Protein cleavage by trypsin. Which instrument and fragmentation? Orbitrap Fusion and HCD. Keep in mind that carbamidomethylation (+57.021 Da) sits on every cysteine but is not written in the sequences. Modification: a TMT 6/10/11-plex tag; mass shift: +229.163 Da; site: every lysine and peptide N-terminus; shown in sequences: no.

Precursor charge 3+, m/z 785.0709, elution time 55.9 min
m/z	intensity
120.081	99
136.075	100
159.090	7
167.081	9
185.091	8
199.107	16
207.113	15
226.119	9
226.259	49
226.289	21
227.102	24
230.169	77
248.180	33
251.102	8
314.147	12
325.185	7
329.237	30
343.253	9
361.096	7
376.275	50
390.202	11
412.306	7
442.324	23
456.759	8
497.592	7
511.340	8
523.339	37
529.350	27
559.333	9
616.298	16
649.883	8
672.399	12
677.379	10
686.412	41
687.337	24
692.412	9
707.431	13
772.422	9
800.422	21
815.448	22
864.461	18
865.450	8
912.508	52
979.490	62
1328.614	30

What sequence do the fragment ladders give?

The precursor sits at m/z 785.0709 with charge 3+, so the neutral mass is 2352.191 Da.

Take water plus a proton (19.018) as the start and read the y series from the C-terminus:
y1 376.275: +357.257 = K(+229.16)
y2 523.339: +147.064 = F
y3 686.412: +163.073 = Y
y4 815.448: +129.036 = E
y5 912.508: +97.060 = P
From: last y ion; to: whole peptide (MH+); difference: 1440.69 = an unread stretch

The b ions, taken from the N-terminus, build up from a proton (1.007):
b1 329.237: +328.230 = V with the terminal +229.16
b2 442.324: +113.087 = L/I
b3 529.350: +87.026 = S
b4 692.412: +163.062 = Y
b6 864.461: +172.049 = perhaps D + G (order unknown)
b7 979.490: +115.029 = D
b(n) 1328.614: +349.124 = perhaps W + Y (order unknown)

From b 1328.614, y 912.508 and the neutral mass: 113.08 = L/I

From these steps alone: VLSY[gap 172.049]D[gap 349.124]LPEYFK. L is written for L/I.

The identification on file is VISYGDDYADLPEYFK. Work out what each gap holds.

The gap of 172.049 is GD, calculated 172.048.
The gap of 349.124 is YAD, calculated 349.127.
Calculated mass 2352.193 Da; observed 2352.191 Da.

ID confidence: confident, 99%
Ion assignments: immonium F 120.081 | immonium Y 136.075 | int. PE-CO 199.107 | int. PE 227.102 | whole tag 230.169 | int. SY 251.102 | b1 329.237 | y1 376.275 | b2 442.324 | y5++ 456.759 | b3-H2O 511.340 | y2 523.339 | b3 529.350 | y3 686.412 | b4 692.412 | y4 815.448 | b6 864.461 | y5 912.508 | b7 979.490 | b10 1328.614